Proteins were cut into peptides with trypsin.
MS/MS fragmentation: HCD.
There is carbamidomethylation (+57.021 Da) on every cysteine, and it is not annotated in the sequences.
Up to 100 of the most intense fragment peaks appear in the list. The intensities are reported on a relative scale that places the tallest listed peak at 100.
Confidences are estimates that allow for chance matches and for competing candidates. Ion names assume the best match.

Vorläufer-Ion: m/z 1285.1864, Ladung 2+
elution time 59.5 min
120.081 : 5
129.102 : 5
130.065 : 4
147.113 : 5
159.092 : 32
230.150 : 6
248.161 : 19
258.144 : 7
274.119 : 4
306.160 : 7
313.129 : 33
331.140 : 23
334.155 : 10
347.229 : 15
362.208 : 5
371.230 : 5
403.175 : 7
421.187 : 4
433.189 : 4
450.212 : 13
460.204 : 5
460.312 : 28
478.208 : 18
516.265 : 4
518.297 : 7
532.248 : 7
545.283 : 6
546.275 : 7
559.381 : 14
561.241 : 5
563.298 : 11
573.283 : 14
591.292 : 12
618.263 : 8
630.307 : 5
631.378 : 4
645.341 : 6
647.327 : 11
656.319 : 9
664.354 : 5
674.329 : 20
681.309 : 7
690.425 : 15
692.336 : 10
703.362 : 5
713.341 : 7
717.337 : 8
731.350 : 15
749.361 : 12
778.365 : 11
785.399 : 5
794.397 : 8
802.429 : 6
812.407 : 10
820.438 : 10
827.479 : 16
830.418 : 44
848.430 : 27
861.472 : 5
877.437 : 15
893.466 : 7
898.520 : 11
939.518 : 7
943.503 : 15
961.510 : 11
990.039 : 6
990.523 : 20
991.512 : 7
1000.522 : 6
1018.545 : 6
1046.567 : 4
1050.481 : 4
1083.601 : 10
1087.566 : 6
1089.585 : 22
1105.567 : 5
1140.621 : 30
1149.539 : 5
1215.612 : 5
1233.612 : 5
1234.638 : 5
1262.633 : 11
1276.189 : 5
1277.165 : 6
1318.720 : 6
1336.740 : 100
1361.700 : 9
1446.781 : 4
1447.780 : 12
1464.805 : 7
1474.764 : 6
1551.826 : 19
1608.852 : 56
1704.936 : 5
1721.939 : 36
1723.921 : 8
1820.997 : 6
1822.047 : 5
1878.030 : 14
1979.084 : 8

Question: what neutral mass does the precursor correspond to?
2568.358 Da, i.e. (m/z − 1.00728) × 2.

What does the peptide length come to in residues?
Length: 25 residues.

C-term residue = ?
Lysine, written K.

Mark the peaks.
imm. F	120.081
y1-H2O	129.102
y1	147.113
imm. W	159.092
y2-H2O	230.150
y2	248.161
int. TGV	258.144
int. SW	274.119
int. WF-CO	306.160
b3-H2O	313.129
b3	331.140
int. WF	334.155
y3	347.229
int. FLT	362.208
int. LTGV	371.230
int. SWF-H2O	403.175
int. SWF	421.187
a4	450.212
y4	460.312
b4	478.208
y5	559.381
a5	563.298
b5-H2O	573.283
b5	591.292
b6-H2O	674.329
y6	690.425
b6	692.336
b7-H2O	731.350
b7	749.361
a8	820.438
y7	827.479
b8-H2O	830.418
b8	848.430
y17 2+	861.472
y8	898.520
y19 2+	939.518
b9-H2O	943.503
b9	961.510
y20 2+	990.039
b10-H2O	1000.522
b10	1018.545
y10	1083.601
b11-H2O	1087.566
b11	1105.567
y11	1140.621
b12-H2O	1215.612
b12	1233.612
precursor-H2O 2+	1276.189
y13-H2O	1318.720
y13	1336.740
y14-H2O	1446.781
y14-NH3	1447.780
y14	1464.805
y15	1551.826
y16	1608.852
y17	1721.939
y18	1820.997
y19	1878.030
y20	1979.084

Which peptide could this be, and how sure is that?
GSWFLTGVLGSQPVGGQAHMVLVTK (confident, 99%)

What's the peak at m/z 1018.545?
The ion b10 gives the peak at m/z 1018.545; it corresponds to the first 10 residues (GSWFLTGVLG), charge 1+.